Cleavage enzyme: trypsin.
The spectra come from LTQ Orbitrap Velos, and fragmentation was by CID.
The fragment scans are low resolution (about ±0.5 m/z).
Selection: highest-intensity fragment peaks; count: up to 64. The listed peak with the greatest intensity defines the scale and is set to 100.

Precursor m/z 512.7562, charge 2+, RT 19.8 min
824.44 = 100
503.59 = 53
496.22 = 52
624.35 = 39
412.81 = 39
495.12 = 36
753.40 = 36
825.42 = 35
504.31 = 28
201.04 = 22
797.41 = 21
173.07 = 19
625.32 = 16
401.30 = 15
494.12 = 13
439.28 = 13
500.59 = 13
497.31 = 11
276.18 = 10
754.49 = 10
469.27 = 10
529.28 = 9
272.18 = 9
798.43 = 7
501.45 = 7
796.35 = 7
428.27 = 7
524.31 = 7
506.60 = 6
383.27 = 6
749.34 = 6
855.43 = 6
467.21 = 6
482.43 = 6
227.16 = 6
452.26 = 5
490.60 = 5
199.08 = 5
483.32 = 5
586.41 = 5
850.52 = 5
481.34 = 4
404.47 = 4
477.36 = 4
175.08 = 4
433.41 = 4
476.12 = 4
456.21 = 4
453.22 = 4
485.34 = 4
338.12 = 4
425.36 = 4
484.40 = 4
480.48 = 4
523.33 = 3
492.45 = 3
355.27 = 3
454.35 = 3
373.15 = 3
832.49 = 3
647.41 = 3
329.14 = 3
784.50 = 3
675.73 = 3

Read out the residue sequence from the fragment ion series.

The precursor has m/z 512.7562 and charge 2+, which gives a neutral mass of 1023.498 Da.

Here is the y series, read from the C-terminus and starting from water plus a proton (19.018):
y1 175.08: +156.06 = R
y2 276.18: +101.10 = T
y3 439.28: +163.10 = Y
y4 496.22: +56.94 = G
y5 624.35: +128.13 = K/Q
y6 753.40: +129.05 = E
y7 824.44: +71.04 = A
Gap from the last y ion to MH+: 200.07 = a gap consistent with A + E, or C + P, or L/I + S, or T + V

b ions in order from the N-terminus, measured from a proton (1.007):
b2 201.04: +200.03 = a gap consistent with A + E, or C + P, or L/I + S, or T + V
b3 272.18: +71.14 = A
b4 401.30: +129.12 = E
b5 529.28: +127.98 = K/Q
b6 586.41: +57.13 = G
b7 749.34: +162.93 = Y
b8 850.52: +101.18 = T
Subtracting water and the last b ion from MH+: 155.97 = R

Reading, N- to C-terminus: (200.03 Da)AE(K/Q)GYTR (unresolved stretches are given as masses).

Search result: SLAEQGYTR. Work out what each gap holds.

Gap 200.03 -> SL (200.116)
Total: 1023.499 Da calculated, 1023.498 Da from the precursor.

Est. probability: 0.99
Interpreted peaks:
ion	m/z
a2	173.07
y1	175.08
b2	201.04
b3	272.18
y2	276.18
b4-H2O	383.27
b4	401.30
y7++	412.81
y3	439.28
y8++	469.27
y4	496.22
y4 isotope	497.31
precursor-H2O++	503.59
b5	529.28
b6	586.41
y5	624.35
y5 isotope	625.32
b7	749.34
y6	753.40
y6 isotope	754.49
y7	824.44
y7 isotope	825.42
b8-H2O	832.49
b8	850.52